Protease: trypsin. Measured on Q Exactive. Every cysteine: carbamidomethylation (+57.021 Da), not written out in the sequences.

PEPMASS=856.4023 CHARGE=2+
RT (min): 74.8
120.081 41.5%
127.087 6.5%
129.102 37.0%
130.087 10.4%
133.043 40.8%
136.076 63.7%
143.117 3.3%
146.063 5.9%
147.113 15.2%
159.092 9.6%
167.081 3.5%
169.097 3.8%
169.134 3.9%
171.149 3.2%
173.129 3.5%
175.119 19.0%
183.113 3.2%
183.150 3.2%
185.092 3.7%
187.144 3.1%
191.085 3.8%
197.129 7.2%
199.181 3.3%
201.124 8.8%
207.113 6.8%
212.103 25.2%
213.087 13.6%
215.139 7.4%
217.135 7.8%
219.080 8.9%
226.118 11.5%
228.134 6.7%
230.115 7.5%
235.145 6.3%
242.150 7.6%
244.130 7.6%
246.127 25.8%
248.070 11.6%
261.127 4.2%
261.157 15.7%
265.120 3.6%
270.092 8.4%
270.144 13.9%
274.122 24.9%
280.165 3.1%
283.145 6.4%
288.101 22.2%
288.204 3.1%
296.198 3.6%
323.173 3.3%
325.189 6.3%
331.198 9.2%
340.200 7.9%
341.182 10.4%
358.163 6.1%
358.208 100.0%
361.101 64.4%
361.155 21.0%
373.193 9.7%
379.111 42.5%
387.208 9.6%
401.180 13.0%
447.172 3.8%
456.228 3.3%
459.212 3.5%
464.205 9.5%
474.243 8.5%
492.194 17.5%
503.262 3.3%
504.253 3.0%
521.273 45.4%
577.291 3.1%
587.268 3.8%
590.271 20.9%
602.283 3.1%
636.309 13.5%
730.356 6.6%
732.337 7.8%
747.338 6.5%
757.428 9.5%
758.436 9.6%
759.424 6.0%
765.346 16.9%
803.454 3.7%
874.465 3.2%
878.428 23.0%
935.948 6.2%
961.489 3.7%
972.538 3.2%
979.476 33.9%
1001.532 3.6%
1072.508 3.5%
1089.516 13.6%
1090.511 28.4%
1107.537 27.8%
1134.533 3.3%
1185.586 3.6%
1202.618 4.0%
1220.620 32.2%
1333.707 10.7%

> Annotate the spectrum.
147.113,y1+
261.157,y2+
358.208,y3+
521.273,y4+
636.309,y5+
765.346,y6+
878.428,y7+
979.476,y8+
1107.537,y9+
1220.620,y10+
1333.707,y11+
219.080,b2+
379.111,b3+
492.194,b4+
129.102,y1-H2O+
130.087,y1-NH3+
244.130,y2-NH3+
340.200,y3-H2O+
341.182,y3-NH3+
503.262,y4-H2O+
504.253,y4-NH3+
747.338,y6-H2O+
1089.516,y9-H2O+
1090.511,y9-NH3+
1202.618,y10-H2O+
361.101,b3-H2O+
587.268,b5-H2O+
191.085,a2+
187.144,internal TL-CO
197.129,internal TL-H2O
212.103,internal PN
215.139,internal TL
230.115,internal QT
242.150,internal LQ
246.127,internal CL-CO
248.070,internal SC
274.122,internal CL
358.163,internal LED
361.155,internal SCL
387.208,internal CLL
459.212,internal TLED
474.243,internal SCLL
133.043,immonium C(cam)
136.076,immonium Y

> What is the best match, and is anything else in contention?
MSCLLQTLEDYPNK
Estimated confidence: near certain
Close rivals: none close

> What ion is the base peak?
What appears at m/z 358.208 is y3+, namely the last 3 residues (PNK), charge 1+.

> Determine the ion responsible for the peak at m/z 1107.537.
The peak at m/z 1107.537 is y9+: the last 9 residues (QTLEDYPNK), charge 1+.